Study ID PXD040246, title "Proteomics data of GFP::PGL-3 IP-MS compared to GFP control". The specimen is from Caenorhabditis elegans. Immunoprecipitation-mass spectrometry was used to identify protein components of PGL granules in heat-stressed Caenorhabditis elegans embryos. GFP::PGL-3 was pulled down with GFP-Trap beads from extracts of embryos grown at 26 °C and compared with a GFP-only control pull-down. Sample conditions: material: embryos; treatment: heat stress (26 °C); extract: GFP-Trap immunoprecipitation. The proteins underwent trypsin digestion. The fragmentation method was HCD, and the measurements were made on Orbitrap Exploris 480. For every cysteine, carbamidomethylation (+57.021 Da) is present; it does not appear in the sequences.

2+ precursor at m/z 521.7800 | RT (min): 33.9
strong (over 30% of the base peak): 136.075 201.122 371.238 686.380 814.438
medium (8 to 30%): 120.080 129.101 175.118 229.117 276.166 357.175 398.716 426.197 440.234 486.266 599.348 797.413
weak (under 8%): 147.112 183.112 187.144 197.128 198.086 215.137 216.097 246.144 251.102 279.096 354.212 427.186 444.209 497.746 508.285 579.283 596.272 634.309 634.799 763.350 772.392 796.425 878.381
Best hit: DLQSIDPVR [99%]
Theoretical neutral mass: 1041.5455 Da
Share of listed intensity explained: 72%
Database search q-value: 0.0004
Protein: Protein farnesyltransferase/geranylgeranyltransferase type-1 subunit alpha (fnta-1, O44501)
Residues whose order the peaks leave open: D1-L2, P7-V8
Fragment matches:
175.118 → y_1
197.128 → int PV
198.086 → int QS-H2O
201.122 → a_2
216.097 → int QS
229.117 → b_2
354.212 → y_3-NH3
357.175 → b_3
371.238 → y_3
398.716 → y_7-H2O 2+
426.197 → b_4-H2O
444.209 → b_4
486.266 → y_4
599.348 → y_5
686.380 → y_6
796.425 → y_7-H2O
797.413 → y_7-NH3
814.438 → y_7